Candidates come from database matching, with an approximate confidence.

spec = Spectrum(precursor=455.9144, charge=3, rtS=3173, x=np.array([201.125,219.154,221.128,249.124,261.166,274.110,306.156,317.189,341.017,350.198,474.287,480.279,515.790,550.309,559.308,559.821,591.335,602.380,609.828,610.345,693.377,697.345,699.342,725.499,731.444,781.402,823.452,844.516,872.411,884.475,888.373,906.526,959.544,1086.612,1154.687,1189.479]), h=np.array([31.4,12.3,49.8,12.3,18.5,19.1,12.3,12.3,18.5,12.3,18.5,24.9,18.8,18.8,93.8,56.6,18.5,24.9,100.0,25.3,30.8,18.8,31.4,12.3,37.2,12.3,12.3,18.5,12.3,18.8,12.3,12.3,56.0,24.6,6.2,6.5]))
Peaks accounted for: {"474.287": "y4", "602.380": "y5 +K", "731.444": "y6 +E", "844.516": "y7 +I", "959.544": "y8 +D", "480.279": "y8 2+", "515.790": "y9 2+ +A", "559.308": "y10 2+ +S", "609.828": "y11 2+ +T", "249.124": "b2 +FT", "550.309": "y10-H2O 2+", "221.128": "a2"}
Plausible peptides:
1. FTSADIEKDLVK: 99%
PTMs: none
Monoisotopic mass: 1364.7187 Da
Mass error: +1.9 ppm
Cleavages seen: 8 of 11
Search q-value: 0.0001
From protein: Mesencephalic astrocyte-derived neurotrophic factor (LOC110525202, A0A060YHU0)
Location: 50-61
Protein's organism: Oncorhynchus mykiss
Measured neutral mass: 1364.721 Da
Order not shown by the fragments: D9-K12

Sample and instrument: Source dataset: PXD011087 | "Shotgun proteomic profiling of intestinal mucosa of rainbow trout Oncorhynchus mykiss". Sample species: Oncorhynchus mykiss. Sample details: material: posterior intestinal mucosa; treatment: Yersinia ruckeri biotype 1 (CSF007-82) bath exposure; time: 3 days post exposure; extract: FASP tryptic digest. Proteins were cut into peptides with trypsin. Mass spectrometer: TripleTOF 5600.